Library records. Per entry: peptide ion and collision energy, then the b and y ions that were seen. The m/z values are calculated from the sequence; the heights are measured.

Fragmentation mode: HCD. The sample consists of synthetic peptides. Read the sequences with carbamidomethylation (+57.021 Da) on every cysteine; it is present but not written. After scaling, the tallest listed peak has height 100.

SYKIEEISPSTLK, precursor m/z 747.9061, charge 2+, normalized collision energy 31
moz 147.1128, ab 40, ann y1
moz 251.1026, ab 12, ann b2
moz 260.1969, ab 14, ann y2
moz 379.1976, ab 19, ann b3
moz 492.2816, ab 41, ann b4
moz 545.3293, ab 43, ann y5
moz 621.3243, ab 11, ann b5
moz 622.8585, ab 66, ann y11 2+
moz 632.3614, ab 51, ann y6
moz 704.3901, ab 9, ann y12 2+
moz 745.4454, ab 24, ann y7
moz 863.4509, ab 13, ann b7
moz 874.4880, ab 27, ann y8
moz 1003.5306, ab 100, ann y9
moz 1116.6146, ab 78, ann y10
moz 1244.7096, ab 17, ann y11

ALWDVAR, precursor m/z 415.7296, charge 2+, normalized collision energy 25
moz 175.1190, ab 3, ann y1
moz 185.1284, ab 20, ann b2
moz 246.1561, ab 4, ann y2
moz 323.6690, ab 14, ann y5 2+
moz 345.2245, ab 16, ann y3
moz 371.2078, ab 1, ann b3
moz 380.2110, ab 4, ann y6 2+
moz 460.2514, ab 35, ann y4
moz 486.2347, ab 1, ann b4
moz 585.3031, ab 1, ann b5
moz 646.3307, ab 100, ann y5
moz 759.4148, ab 2, ann y6

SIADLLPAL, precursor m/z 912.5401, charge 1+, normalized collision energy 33
moz 132.1019, ab 1, ann y1
moz 201.1234, ab 50, ann b2
moz 203.1390, ab 9, ann y2
moz 272.1605, ab 18, ann b3
moz 300.1918, ab 99, ann y3
moz 387.1874, ab 100, ann b4
moz 413.2758, ab 13, ann y4
moz 500.2715, ab 56, ann b5
moz 613.3555, ab 6, ann b6
moz 710.4083, ab 1, ann b7

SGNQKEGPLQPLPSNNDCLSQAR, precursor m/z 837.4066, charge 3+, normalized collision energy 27
moz 145.0608, ab 1, ann b2
moz 175.1190, ab 2, ann y1
moz 246.1561, ab 3, ann y2
moz 259.1037, ab 2, ann b3
moz 374.2146, ab 2, ann y3
moz 387.1623, ab 8, ann b4
moz 399.6907, ab 3, ann b8 2+
moz 456.2327, ab 5, ann b9 2+
moz 461.2467, ab 8, ann y4
moz 515.2573, ab 3, ann b5
moz 520.2620, ab 32, ann b10 2+
moz 568.7884, ab 20, ann b11 2+
moz 574.3307, ab 2, ann y5
moz 625.3304, ab 8, ann b12 2+
moz 631.2831, ab 90, ann y11 2+
moz 644.2998, ab 6, ann b6
moz 673.8568, ab 1, ann b13 2+
moz 687.8251, ab 2, ann y12 2+
moz 701.3213, ab 7, ann b7
moz 734.3614, ab 7, ann y6
moz 736.3516, ab 29, ann y13 2+
moz 798.3741, ab 1, ann b8
moz 800.3808, ab 3, ann y14 2+
moz 849.3883, ab 4, ann y7
moz 905.4492, ab 1, ann y16 2+
moz 911.4581, ab 15, ann b9
moz 933.9600, ab 1, ann y17 2+
moz 963.4313, ab 5, ann y8
moz 1039.5167, ab 44, ann b10
moz 1062.5288, ab 2, ann y19 2+
moz 1077.4742, ab 5, ann y9
moz 1164.5062, ab 7, ann y10
moz 1249.6536, ab 15, ann b12
moz 1261.5590, ab 100, ann y11
moz 1374.6431, ab 3, ann y12
moz 1471.6958, ab 19, ann y13

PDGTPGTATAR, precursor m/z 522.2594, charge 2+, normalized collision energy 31
moz 175.1190, ab 4, ann y1
moz 213.0870, ab 18, ann b2
moz 270.1085, ab 10, ann b3
moz 337.1850, ab 6, ann y7 2+
moz 371.1561, ab 27, ann b4
moz 673.3628, ab 100, ann y7
moz 774.4105, ab 4, ann y8
moz 831.4319, ab 20, ann y9
moz 946.4589, ab 21, ann y10

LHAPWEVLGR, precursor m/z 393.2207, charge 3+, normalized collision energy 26
moz 173.1159, ab 5, ann y3 2+
moz 175.1190, ab 14, ann y1
moz 222.6501, ab 6, ann y4 2+
moz 232.1404, ab 49, ann y2
moz 251.1503, ab 23, ann b2
moz 303.1634, ab 11, ann b5 2+
moz 322.1874, ab 48, ann b3
moz 345.2245, ab 100, ann y3
moz 367.6847, ab 4, ann b6 2+
moz 417.2189, ab 1, ann b7 2+
moz 419.2401, ab 1, ann b4
moz 444.2929, ab 84, ann y4
moz 573.3355, ab 24, ann y5
moz 605.3195, ab 24, ann b5
moz 734.3621, ab 34, ann b6
moz 759.4148, ab 1, ann y6
moz 833.4304, ab 7, ann b7